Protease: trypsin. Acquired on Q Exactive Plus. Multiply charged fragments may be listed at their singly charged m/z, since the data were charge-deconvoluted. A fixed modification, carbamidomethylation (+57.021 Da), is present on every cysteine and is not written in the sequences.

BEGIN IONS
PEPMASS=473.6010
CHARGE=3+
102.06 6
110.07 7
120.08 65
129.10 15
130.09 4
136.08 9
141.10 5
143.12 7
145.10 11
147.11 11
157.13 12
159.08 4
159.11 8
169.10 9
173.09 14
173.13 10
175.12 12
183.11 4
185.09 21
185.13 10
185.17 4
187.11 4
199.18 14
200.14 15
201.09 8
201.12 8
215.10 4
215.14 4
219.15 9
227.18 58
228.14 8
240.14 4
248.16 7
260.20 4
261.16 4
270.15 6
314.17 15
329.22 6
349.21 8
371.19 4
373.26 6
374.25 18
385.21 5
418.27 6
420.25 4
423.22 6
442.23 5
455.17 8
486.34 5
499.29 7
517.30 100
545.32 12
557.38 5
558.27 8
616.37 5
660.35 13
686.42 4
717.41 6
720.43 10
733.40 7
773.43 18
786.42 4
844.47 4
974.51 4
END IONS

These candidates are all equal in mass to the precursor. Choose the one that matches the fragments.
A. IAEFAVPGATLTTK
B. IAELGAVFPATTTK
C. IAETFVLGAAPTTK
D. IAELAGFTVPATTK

D: IAELAGFTVPATTK. Matched b and y ion counts: 5 for A, 5 for B, 6 for C and 9 for D.

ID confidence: 99%
Annotation: y5 517.30; imm(F) 120.08; y1-18 129.10; b3 314.17; a2 157.13; y1 147.11; b2 185.13; y3 349.21; y2 248.16; y5-18 499.29; int(PAT) 270.15; y7 717.41; imm(E) 102.06; y6 616.37; int(AELA) 385.21; int(ELAG) 371.19; y4 420.25; y1-17 130.09